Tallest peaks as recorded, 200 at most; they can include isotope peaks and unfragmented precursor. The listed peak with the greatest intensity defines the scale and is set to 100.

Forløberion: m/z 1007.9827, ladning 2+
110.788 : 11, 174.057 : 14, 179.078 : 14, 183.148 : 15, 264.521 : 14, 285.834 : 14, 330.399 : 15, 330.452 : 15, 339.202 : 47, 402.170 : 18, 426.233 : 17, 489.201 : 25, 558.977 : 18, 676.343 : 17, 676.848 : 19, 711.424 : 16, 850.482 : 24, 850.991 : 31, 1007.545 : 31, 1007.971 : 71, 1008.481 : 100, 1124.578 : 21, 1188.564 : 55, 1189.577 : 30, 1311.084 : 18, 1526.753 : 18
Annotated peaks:
1188.564: y10
1526.753: y13
174.057: b1
402.170: b3
489.201: b4
339.202: int(PLQ)
426.233: int(SPLQ)
1189.577: y10 M+1
Ranked matches: {"(+42.01)-MEVSPLQPVNENM(+15.99)QVNK": "fairly confident"}
Formula: C84H139N23O30S2
Calculated mass: 2013.9500 Da
Precursor error: +0.4 ppm
Share of listed intensity explained: 33%
Bond coverage: 4 of 16
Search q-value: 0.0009
From protein: DNA topoisomerase 2-alpha (TOP2A, P11388)
Species: Homo sapiens
Order taken from the database: E2-V3, P5-Q7, P8-K17

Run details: The specimen is from Homo sapiens. Conditions of this sample: strain: HaCaT; material: keratinocyte cell lysate; medium: DMEM with 10% fetal bovine serum. Digest: trypsin. Spectra were recorded on Orbitrap Fusion using HCD fragmentation.